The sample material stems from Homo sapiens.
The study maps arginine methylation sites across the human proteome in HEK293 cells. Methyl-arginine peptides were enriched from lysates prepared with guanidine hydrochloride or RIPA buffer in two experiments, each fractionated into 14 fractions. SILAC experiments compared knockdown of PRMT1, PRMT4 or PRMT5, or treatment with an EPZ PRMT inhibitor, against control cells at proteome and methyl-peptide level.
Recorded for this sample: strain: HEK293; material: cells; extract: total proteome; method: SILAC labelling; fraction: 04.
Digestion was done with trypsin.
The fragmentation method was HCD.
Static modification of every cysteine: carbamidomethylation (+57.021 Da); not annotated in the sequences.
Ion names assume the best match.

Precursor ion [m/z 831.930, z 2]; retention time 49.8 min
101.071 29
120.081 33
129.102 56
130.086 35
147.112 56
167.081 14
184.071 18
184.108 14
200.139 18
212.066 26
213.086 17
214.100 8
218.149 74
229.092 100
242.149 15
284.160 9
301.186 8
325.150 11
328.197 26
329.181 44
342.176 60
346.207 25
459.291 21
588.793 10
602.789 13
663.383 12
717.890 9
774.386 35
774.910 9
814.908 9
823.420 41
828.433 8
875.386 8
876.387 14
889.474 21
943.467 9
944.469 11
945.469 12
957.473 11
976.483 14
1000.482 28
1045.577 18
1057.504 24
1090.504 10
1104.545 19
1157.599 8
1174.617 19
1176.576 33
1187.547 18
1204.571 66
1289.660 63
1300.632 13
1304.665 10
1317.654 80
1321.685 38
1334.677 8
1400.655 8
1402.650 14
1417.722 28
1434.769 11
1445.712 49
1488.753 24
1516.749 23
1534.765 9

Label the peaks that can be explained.
y1 147.112
y2 218.149
y3 346.207
y4 459.291
y6 663.383
y8 889.474
y9 1045.577
y10 1174.617
y11 1321.685
y12 1434.769
y12^2 717.890
y13^2 774.910
b2 229.092
b3 342.176
b6 774.386
b8 1000.482
b9 1057.504
b10 1204.571
b10^2 602.789
b11 1317.654
b12 1445.712
b13 1516.749
y1-18 129.102
y1-17 130.086
y2-18 200.139
y3-18 328.197
y3-17 329.181
y10-17 1157.599
y11-17 1304.665
b2-17 212.066
b3-17 325.150
b10-17 1187.547
b11-17 1300.632
a10 1176.576
a11 1289.660
a12 1417.722
a13 1488.753
precursor-17^2 823.420
int LQ 242.149
immonium Q 101.071
immonium F 120.081

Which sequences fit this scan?
#1 NNLFERPEGFLQAK - 99%

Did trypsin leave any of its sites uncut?
Zero missed sites.

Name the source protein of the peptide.
C-myc promoter-binding protein (DENND4A, Q7Z401), residues 705 to 718.

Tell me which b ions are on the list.
b2, b3, b6, b8, b9, b10, b11, b12 and b13.